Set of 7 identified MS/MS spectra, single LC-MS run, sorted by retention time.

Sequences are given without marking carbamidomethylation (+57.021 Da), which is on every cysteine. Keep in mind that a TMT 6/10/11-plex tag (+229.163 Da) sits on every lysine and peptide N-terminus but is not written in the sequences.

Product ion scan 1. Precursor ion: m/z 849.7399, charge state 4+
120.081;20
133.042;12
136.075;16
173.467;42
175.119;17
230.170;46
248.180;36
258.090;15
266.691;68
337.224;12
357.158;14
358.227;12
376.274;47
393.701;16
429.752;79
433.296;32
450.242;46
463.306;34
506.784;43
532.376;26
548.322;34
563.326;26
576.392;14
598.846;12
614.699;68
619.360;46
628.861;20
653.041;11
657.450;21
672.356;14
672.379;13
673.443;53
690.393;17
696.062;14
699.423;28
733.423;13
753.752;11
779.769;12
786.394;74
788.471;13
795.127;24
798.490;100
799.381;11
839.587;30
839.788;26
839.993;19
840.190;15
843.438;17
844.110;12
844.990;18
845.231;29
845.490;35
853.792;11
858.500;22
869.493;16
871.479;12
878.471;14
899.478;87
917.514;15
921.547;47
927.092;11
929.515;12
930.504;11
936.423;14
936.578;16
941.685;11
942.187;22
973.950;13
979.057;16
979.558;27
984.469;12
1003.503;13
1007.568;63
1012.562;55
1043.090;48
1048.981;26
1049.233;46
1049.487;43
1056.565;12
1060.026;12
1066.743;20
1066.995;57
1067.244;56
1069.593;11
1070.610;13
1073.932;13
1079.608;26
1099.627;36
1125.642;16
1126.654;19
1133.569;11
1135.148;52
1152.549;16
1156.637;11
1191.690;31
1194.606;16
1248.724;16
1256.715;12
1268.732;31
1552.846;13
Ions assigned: y1 at 175.119, y2 at 532.376, y2++ at 266.691, y5 at 858.500, y5++ at 429.752, y9 at 1256.715, y9++ at 628.861, y12++ at 921.547, y12+++ at 614.699, y13++ at 979.057, y13+++ at 653.041, y14++ at 1007.568, y15++ at 1043.090, y16++ at 1099.627, y16+++ at 733.423, y17++ at 1135.148, y18++ at 1191.690, b1 at 358.227, b4 at 672.356, b5 at 786.394, b6 at 899.478, b7 at 1012.562, b8 at 1125.642, b13 at 1552.846, b20++ at 1268.732, a6 at 871.479, parent-NH3++++ at 844.990, tag ion at 230.170, y13++ isotope at 979.558, b8 isotope at 1126.654
Candidate: QANENIIIALAGN[Deamidated]KLDLVADNPDKR isolated at M+2
Match probability: 0.90

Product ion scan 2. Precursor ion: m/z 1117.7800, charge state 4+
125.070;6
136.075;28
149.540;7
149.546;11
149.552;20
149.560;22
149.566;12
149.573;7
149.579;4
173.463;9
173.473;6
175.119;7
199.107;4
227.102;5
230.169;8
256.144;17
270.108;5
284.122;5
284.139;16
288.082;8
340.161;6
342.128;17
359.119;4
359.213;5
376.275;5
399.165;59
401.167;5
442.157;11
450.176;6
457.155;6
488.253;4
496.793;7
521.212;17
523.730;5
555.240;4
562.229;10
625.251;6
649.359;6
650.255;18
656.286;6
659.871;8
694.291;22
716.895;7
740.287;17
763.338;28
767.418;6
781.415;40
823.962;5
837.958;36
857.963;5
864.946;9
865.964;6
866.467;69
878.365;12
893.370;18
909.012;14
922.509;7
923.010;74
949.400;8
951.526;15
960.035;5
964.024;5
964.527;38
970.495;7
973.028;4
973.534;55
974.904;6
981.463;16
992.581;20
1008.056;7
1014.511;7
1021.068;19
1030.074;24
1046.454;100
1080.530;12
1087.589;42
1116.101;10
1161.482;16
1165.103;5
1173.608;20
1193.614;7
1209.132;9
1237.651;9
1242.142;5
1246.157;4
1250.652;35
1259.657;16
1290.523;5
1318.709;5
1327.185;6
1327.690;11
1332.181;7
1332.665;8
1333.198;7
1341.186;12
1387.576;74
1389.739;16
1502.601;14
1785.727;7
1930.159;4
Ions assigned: y1 at 175.119, y3 at 450.176, y4 at 521.212, y5 at 650.255, y6 at 763.338, y7 at 878.365, y8 at 949.400, y9 at 1046.454, y9++ at 523.730, y10 at 1161.482, y11 at 1290.523, y12 at 1387.576, y12++ at 694.291, y13 at 1502.601, y15 at 1785.727, y15++ at 893.370, y16++ at 974.904, b1 at 359.213, b2 at 488.253, b4 at 992.581, b4++ at 496.793, b7++ at 659.871, b9++ at 716.895, b10++ at 781.415, b11++ at 837.958, b12++ at 866.467, b13++ at 923.010, b14++ at 973.534, b15++ at 1030.074, b16++ at 1087.589, b17++ at 1116.101, b18++ at 1173.608, b19++ at 1209.132, b20++ at 1259.657, b21++ at 1341.186, b14-H2O++ at 964.527, b15-H2O++ at 1021.068, b18-NH3++ at 1165.103, b20-H2O++ at 1250.652, b21-H2O++ at 1332.181, b21-NH3++ at 1332.665, int(PT) at 199.107, int(PE) at 227.102, int(PW-CO) at 256.144, int(DPA) at 284.122, int(PW) at 284.139, int(N[Deamidated]GD) at 288.082, int(DPE) at 342.128, int(N[Deamidated]GDA) at 359.119, int(PWD) at 399.165, int(LN[Deamidated]GD) at 401.167, int(DPED) at 457.155, int(YPWD) at 562.229, int(PWDPED) at 740.287, imm. Y at 136.075, tag ion at 230.169
Candidate: EEFKPTQGGEIGITLN[Deamidated]GDATYPWDPEDPADIEACDR isolated at M+2
Match probability: 0.90

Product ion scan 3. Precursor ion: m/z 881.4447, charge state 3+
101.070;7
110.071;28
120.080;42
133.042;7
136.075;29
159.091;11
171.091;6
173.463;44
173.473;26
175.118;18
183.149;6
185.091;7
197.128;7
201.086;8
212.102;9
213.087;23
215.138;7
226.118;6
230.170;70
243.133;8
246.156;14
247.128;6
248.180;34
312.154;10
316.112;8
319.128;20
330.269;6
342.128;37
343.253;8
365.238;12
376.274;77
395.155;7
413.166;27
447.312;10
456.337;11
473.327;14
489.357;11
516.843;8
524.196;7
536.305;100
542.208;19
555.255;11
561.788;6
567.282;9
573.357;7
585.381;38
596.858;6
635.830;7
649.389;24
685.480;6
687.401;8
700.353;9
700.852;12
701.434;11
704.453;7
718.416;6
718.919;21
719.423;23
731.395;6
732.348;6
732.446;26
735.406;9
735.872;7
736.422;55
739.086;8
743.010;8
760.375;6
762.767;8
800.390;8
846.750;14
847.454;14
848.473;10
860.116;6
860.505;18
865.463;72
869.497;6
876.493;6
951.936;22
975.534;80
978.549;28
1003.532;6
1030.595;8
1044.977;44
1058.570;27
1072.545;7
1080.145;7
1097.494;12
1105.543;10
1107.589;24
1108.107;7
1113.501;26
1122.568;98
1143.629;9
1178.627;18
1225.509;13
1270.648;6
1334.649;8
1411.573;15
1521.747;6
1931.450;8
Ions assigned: y1 at 376.274, y2 at 536.305, y3 at 649.389, y4 at 736.422, y5 at 865.463, y6 at 978.549, y7 at 1107.589, y8 at 1178.627, y11++ at 760.375, b1 at 343.253, b2 at 456.337, b3 at 585.381, b4 at 732.446, b5 at 860.505, b6 at 975.534, b7 at 1122.568, b9 at 1334.649, y4-H2O at 718.416, y5-H2O at 847.454, b7-CH4SO at 1058.570, b7-NH3 at 1105.543, b9-CH4SO at 1270.648, a4 at 704.453, int(PD-CO) at 185.091, int(EA) at 201.086, int(PD) at 213.087, int(LE-CO) at 215.138, int(LE) at 243.133, int(DEA) at 316.112, int(PDE) at 342.128, int(PDEA) at 413.166, int(PDEAE) at 542.208, imm. Q at 101.070, imm. F at 120.080, imm. C(cam) at 133.042, tag ion at 230.170, y4-H2O isotope at 719.423
Candidate: LLEFQDM[Oxidation]PDEAEIESLCK isolated at M+1
Match probability: 0.99

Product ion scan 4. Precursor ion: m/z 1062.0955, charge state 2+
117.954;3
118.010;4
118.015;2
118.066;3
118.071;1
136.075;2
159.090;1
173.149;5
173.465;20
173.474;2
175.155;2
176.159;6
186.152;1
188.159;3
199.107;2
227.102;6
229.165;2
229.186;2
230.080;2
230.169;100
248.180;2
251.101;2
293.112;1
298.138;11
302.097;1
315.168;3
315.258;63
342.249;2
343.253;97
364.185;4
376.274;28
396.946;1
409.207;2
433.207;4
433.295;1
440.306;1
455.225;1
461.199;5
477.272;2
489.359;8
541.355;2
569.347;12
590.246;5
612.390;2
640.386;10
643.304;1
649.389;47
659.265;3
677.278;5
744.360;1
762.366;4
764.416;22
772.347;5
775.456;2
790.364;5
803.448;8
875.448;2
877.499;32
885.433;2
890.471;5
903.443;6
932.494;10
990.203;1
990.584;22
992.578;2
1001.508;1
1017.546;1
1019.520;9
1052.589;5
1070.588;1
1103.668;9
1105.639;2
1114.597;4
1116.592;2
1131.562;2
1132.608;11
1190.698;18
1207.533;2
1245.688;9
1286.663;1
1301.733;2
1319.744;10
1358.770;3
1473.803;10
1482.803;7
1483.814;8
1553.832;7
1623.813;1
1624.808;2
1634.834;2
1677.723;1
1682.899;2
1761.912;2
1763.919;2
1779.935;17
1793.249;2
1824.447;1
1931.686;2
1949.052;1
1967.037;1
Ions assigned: y1 at 376.274, y2 at 489.359, y3 at 649.389, y4 at 764.416, y5 at 877.499, y6 at 990.584, y7 at 1103.668, y8 at 1190.698, y9 at 1319.744, y10 at 1482.803, y11 at 1553.832, y13 at 1779.935, y13++ at 890.471, b1 at 343.253, b2 at 440.306, b3 at 569.347, b4 at 640.386, b5 at 803.448, b6 at 932.494, b7 at 1019.520, b8 at 1132.608, b9 at 1245.688, b10 at 1358.770, b11 at 1473.803, y9-H2O at 1301.733, y13-H2O at 1761.912, b7-H2O at 1001.508, b8-H2O at 1114.597, a1 at 315.258, a3 at 541.355, a4 at 612.390, a5 at 775.456, parent-H2O++ at 1052.589, int(PE-CO) at 199.107, int(PE) at 227.102, int(YE) at 293.112, int(PEA) at 298.138, int(PEAY) at 461.199, int(PEAYE) at 590.246, int(PEAYES) at 677.278, imm. Y at 136.075, tag ion at 230.169, y10 isotope at 1483.814
Candidate: IPEAYESLILDCLK isolated at M+1
Match probability: 0.99

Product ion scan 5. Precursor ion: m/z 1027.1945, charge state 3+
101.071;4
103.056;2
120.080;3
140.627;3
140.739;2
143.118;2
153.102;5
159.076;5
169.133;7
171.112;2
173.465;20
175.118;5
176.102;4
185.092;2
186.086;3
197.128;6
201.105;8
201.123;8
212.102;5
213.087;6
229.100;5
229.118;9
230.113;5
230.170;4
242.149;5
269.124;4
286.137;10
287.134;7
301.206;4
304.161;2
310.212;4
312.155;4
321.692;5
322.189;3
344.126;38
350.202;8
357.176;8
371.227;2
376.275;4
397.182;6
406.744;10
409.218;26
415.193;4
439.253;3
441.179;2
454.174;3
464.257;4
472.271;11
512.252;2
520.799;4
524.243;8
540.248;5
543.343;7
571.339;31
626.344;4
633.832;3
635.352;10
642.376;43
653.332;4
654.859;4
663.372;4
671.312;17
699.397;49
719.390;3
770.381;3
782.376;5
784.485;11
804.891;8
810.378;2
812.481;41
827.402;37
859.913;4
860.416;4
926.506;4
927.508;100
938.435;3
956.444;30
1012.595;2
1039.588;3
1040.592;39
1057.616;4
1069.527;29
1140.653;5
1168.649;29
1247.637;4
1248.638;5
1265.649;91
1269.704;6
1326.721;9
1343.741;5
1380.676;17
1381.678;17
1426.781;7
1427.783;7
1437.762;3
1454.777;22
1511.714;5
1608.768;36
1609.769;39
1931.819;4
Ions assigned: y1 at 175.118, y2 at 322.189, y3 at 409.218, y4 at 524.243, y5 at 671.312, y6 at 770.381, y7 at 827.402, y8 at 956.444, y9 at 1069.527, y11 at 1265.649, y12 at 1380.676, b1 at 301.206, b3 at 472.271, b4 at 571.339, b5 at 642.376, b6 at 699.397, b7 at 812.481, b8 at 927.508, b9 at 1040.592, b10 at 1168.649, b11 at 1269.704, b12 at 1326.721, b13 at 1454.777, y7-NH3 at 810.378, y8-H2O at 938.435, y11-H2O at 1247.637, b13-NH3 at 1437.762, a4 at 543.343, a7 at 784.485, a9 at 1012.595, a10 at 1140.653, a13 at 1426.781, int(VA-CO) at 143.118, int(TG) at 159.076, int(PV-CO) at 169.133, int(VA) at 171.112, int(DP-CO) at 185.092, int(GQ) at 186.086, int(PV) at 197.128, int(ID-CO) at 201.123, int(QT-H2O) at 212.102, int(DP) at 213.087, int(ID) at 229.118, int(QT) at 230.113, int(LQ) at 242.149, int(QTG-H2O) at 269.124, int(GID) at 286.137, int(QTG) at 287.134, int(PVL) at 310.212, int(DPV) at 312.155, int(DLQ) at 357.176, int(QTGQ) at 415.193, int(PVLE) at 439.253, imm. Q at 101.071, imm. F at 120.080, tag ion at 230.170, y11-H2O isotope at 1248.638, y12 isotope at 1381.678, a13 isotope at 1427.783
Candidate: AGNVAGIDLQTGQPM[Oxidation]DPVLEGVFDSFR isolated at M+1
Match probability: 0.85
Not ruled out: anything else (0.15)

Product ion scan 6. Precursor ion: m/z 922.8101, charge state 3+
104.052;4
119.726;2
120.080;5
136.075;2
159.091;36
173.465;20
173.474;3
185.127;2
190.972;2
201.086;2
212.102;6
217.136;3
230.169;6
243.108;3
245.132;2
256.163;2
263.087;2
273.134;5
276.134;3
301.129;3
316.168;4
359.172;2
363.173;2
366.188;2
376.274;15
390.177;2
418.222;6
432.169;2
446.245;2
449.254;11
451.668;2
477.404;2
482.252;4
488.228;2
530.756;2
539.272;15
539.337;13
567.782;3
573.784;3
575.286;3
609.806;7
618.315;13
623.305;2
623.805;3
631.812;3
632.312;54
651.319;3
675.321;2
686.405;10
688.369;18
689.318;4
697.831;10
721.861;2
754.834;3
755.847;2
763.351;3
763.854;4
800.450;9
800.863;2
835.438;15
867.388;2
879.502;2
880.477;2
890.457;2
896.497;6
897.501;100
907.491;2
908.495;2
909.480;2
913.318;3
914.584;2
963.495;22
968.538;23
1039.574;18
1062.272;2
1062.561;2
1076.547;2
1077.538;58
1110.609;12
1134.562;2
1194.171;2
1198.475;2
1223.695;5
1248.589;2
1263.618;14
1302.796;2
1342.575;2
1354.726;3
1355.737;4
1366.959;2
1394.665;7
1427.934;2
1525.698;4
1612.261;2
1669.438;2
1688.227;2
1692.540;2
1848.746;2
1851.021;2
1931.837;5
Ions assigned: y1 at 376.274, y2 at 539.337, y3 at 686.405, y4 at 800.450, y5 at 897.501, y5++ at 449.254, y6 at 968.538, y7 at 1039.574, y8 at 1110.609, y9 at 1223.695, b2 at 446.245, b3 at 575.286, b4 at 688.369, b5 at 835.438, b6 at 963.495, b7 at 1077.538, b8 at 1263.618, b9 at 1394.665, y5-NH3 at 880.477, int(LA) at 185.127, int(PN) at 212.102, int(QN) at 243.108, int(LAA) at 256.163, int(NW-CO) at 273.134, int(FQ) at 276.134, int(NW) at 301.129, int(PNF) at 359.172, int(FQN) at 390.177, int(NWM) at 432.169, imm. M at 104.052, imm. F at 120.080, imm. Y at 136.075, imm. W at 159.091, tag ion at 230.169
Candidate: TDELFQNWMM[Oxidation]LAAAPNFYK isolated at M+2
Match probability: 0.90

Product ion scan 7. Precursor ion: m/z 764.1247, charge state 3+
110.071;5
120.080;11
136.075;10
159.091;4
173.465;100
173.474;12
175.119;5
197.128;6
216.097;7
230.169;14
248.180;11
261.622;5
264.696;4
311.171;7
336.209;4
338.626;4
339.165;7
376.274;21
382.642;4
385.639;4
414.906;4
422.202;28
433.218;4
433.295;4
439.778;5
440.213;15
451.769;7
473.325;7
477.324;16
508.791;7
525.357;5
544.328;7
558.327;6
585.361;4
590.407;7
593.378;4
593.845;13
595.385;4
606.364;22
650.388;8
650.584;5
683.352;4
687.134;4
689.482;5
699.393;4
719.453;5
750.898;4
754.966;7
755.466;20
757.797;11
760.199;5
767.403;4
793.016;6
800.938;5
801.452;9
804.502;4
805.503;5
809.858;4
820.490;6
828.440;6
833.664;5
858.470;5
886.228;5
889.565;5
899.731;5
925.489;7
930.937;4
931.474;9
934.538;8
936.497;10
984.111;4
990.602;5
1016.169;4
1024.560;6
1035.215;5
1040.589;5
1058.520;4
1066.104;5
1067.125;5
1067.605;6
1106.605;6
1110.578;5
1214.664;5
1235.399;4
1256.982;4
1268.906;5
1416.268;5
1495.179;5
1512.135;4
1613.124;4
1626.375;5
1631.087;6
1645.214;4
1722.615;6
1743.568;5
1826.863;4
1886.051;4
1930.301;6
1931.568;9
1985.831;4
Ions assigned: y1 at 376.274, y2 at 477.324, y3 at 590.407, y4 at 689.482, y5 at 804.502, y7 at 990.602, b4++ at 451.769, b5++ at 508.791, b6++ at 558.327, b7++ at 593.845, b8++ at 650.388, tag ion at 230.169, y5 isotope at 805.503
Candidate: KEADNVAISVDVLTK isolated at M+1
Match probability: 0.99

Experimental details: Species: Thermochaetoides thermophila. The sample: strain: CGMCC 3.17990; material: mycelium; medium: CCM medium; time: 3 days growth; temperature: 30, 50 and 55 °C mixed in one TMT set; fraction: 4. Peptides were produced with trypsin as the protease. Acquisition details: instrument Q Exactive Plus, fragmentation HCD.